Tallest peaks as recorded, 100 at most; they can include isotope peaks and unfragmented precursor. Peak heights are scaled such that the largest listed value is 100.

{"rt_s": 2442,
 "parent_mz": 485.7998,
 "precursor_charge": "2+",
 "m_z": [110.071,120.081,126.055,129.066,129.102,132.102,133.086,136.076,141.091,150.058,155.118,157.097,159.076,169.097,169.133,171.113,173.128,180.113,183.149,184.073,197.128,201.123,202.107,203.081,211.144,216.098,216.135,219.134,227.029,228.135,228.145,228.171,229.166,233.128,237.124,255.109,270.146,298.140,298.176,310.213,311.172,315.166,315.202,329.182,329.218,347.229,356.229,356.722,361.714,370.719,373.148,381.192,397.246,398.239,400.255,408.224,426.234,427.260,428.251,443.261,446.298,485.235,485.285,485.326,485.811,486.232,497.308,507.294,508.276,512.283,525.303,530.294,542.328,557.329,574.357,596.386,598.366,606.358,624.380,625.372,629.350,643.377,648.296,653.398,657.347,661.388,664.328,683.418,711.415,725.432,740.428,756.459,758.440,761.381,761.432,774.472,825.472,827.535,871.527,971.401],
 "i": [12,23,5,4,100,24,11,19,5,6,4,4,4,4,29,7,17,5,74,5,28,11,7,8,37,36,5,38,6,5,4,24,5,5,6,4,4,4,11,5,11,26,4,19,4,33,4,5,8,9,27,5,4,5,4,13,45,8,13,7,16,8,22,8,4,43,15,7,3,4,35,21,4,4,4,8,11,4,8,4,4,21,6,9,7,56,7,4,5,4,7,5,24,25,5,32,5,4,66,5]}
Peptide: VPLSQVKSI (prob. 0.99)
PTMs: none | Chemical formula: C44H79N11O13 | Calculated mass: 969.5859 Da | Intensity explained: 43% | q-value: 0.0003 | Species: Homo sapiens | Neutral mass: 969.585 Da
Fragment ions: 871.527 y8; 661.388 y6; 426.234 internal PLSQ; 219.134 y2; 525.303 b5; 347.229 y3; 774.472 y7; 169.133 a2; 197.128 b2; 315.166 internal SQV; 132.102 y1; 643.377 y6-H2O; 329.182 internal LSQ; 446.298 y4; 497.308 a5; 428.251 internal LSQV; 298.176 internal PLS; 201.123 y2-H2O; 311.172 internal LSQ-H2O; 653.398 internal PLSQVK; 427.260 y8-H2O^2+; 507.294 b5-H2O; 443.261 internal SQVK; 756.459 y7-H2O; 310.213 b3; 315.202 internal VKS; 574.357 y5; 356.229 internal QVK; 329.218 y3-H2O; 557.329 y5-NH3; 397.246 b4; 606.358 b6-H2O; 508.276 b5-NH3

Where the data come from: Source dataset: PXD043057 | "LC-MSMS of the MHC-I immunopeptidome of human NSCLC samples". The sample analysed here came from Homo sapiens. Recorded for this sample: material: lung tumor tissue; clinical group: non-small cell lung carcinoma; extract: MHC class I immunoprecipitation (W6/32), eluted peptides. No protease digestion was performed before the peptides were measured. Acquired on orbitrap.